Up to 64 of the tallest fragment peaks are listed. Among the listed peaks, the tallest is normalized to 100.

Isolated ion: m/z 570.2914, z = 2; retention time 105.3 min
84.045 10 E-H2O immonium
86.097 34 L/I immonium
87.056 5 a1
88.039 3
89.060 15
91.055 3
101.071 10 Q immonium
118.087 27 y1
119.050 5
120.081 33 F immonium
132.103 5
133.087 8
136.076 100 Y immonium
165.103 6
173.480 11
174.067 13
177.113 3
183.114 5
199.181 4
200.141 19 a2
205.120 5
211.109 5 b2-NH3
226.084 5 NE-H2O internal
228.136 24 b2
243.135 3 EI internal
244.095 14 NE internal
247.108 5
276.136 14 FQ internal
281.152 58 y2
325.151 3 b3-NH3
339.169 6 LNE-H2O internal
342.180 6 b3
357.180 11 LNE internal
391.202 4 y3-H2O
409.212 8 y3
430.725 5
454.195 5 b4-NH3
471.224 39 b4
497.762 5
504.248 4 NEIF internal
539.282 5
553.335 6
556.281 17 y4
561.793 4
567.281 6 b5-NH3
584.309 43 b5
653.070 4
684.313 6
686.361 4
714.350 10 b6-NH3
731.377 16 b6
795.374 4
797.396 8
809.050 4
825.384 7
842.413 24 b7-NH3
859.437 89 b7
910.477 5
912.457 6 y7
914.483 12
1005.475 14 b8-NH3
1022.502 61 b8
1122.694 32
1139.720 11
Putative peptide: NLNEIFQYV
How sure: 0.99
Modified residues: none
Formula: C53H78N12O16
Monoisotopic mass: 1138.5659 Da
Intensity explained: 78%
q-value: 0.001

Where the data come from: Derived from Homo sapiens. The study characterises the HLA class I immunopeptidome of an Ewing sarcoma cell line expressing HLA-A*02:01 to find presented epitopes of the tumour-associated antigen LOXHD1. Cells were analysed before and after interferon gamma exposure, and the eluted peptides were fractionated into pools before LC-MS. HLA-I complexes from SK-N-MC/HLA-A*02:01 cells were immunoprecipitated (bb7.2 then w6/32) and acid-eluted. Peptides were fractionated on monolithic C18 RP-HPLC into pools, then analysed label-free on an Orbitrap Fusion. Sample details: run type: fraction series; strain: SK-N-MC expressing HLA-A*02:01; material: cells; health: Ewing sarcoma; treatment: untreated; extract: HLA class I peptides (bb7.2 immunoprecipitation); fraction: 10. Keep in mind that nobody digested this sample with a protease before measuring it. The data come from Orbitrap Fusion.